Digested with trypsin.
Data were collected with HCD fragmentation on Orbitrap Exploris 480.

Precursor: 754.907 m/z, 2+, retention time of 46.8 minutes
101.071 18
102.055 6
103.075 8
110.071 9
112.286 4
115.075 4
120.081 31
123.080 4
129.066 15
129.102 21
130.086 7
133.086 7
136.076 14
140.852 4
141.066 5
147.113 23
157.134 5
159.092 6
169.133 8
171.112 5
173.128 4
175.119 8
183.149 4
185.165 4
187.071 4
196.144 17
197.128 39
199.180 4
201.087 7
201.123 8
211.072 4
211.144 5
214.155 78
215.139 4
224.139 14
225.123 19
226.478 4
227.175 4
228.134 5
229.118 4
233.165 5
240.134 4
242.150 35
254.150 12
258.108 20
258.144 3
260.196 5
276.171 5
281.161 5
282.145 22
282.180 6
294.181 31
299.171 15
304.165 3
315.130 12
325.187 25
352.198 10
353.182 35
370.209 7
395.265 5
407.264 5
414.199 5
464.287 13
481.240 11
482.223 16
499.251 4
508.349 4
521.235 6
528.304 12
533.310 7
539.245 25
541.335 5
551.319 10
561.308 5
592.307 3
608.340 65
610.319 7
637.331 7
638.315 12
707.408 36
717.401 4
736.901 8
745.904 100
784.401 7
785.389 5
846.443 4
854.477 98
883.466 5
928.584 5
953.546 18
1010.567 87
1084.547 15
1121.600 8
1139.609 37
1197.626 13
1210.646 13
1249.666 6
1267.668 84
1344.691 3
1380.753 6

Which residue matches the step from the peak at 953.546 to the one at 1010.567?
It works out to 57.021, which fits glycine (G) (residue mass 57.021).

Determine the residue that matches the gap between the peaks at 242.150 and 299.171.
It works out to 57.021, which fits glycine (G) (residue mass 57.021).

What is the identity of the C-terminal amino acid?
Lysine, written K.

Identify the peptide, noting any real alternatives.
QLGAEGVFVGSGIFK
Assignment confidence: 0.99
Alternatives: none in contention

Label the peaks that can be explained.
  147.113 y1 +K
  294.181 y2 +F
  407.264 y3 +I
  464.287 y4 +G
  551.319 y5 +S
  608.340 y6 +G
  707.408 y7 +V
  854.477 y8 +F
  953.546 y9 +V
  1010.567 y10 +G
  1139.609 y11 +E
  1210.646 y12 +A
  1267.668 y13 +G
  1380.753 y14 +L
  242.150 b2 +QL
  299.171 b3 +G
  370.209 b4 +A
  499.251 b5 +E
  129.102 y1-18
  130.086 y1-17
  276.171 y2-18
  533.310 y5-18
  1121.600 y11-18
  561.308 y11-18^2
  1249.666 y13-18
  224.139 b2-18
  225.123 b2-17
  281.161 b3-18
  282.145 b3-17
  352.198 b4-18
  353.182 b4-17
  481.240 b5-18
  482.223 b5-17
  539.245 b6-17
  637.331 b7-18
  638.315 b7-17
  784.401 b8-18
  785.389 b8-17
  883.466 b9-18
  1084.547 b12-18
  1197.626 b13-18
  1344.691 b14-18
  101.071 a1
  214.155 a2
  745.904 precursor-18^2
  129.066 int(GA)
  171.112 int(LG)
  187.071 int(EG)
  201.087 int(AE)
  240.134 int(SGI-18)
  258.108 int(GAE)
  258.144 int(SGI)
  304.165 int(GVF)
  315.130 int(GAEG)
  102.055 imm E
  120.081 imm F

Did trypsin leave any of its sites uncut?
Zero.

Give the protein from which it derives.
Pyridoxal 5'-phosphate synthase subunit PdxS (pdxS, D6B993, Streptomyces albidoflavus), residues 236 to 250; the same sequence is also encoded elsewhere (other genes: 1).

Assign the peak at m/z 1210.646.
The ion observed at m/z 1210.646 is y12. It represents the last 12 residues (AEGVFVGSGIFK), charge 1+.

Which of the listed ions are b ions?
b2, b3, b4 and b5.